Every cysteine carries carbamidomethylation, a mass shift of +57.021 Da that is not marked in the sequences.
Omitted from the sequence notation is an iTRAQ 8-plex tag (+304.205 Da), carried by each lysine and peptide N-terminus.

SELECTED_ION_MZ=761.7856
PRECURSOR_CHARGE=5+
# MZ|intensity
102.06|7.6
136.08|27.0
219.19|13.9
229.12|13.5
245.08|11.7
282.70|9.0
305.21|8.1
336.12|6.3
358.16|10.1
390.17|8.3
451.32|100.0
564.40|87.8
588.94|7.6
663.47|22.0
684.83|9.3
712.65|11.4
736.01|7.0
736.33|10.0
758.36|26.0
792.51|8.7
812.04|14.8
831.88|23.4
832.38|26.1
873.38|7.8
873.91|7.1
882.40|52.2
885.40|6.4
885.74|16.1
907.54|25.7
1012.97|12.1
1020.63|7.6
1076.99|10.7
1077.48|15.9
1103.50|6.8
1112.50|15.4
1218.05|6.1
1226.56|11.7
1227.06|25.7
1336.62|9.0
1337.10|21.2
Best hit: IAADCDRDFFM(ox)TPYEALDYGIIDEVIK
Confidence: 0.99
Not ruled out: none close
PTMs: oxidation on M11
Monoisotopic mass: 3803.8888 Da
Explained intensity: 80%
Stretches of unproven order: I1-F9, P13-E15, L17-D18, Y19-I21
Annotation: 102.06 [E immonium], 136.08 [Y immonium], 229.12 [int LD], 245.08 [int DE], 282.70 [y2^2+], 305.21 [cleaved tag], 336.12 [int DYG], 358.16 [int IDE], 390.17 [int PYE], 451.32 [y1], 564.40 [y2], 663.47 [y3], 684.83 [b9^2+], 758.36 [b10^2+], 792.51 [y4], 831.88 [b11^2+], 832.38 [b11^2+ isotope], 882.40 [b12^2+], 907.54 [y5], 1020.63 [y6], 1076.99 [b15^2+], 1077.48 [b15^2+ isotope], 1103.50 [b16-18^2+], 1112.50 [b16^2+], 1218.05 [b18-17^2+], 1226.56 [b18^2+], 1227.06 [b18^2+ isotope]

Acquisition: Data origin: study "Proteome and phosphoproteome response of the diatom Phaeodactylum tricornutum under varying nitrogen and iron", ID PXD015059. Sampled organism(s): Phaeodactylum tricornutum. Conditions of this sample: material: cells. The protein sample was treated with trypsin for digestion. The instrument used was LTQ Orbitrap Velos.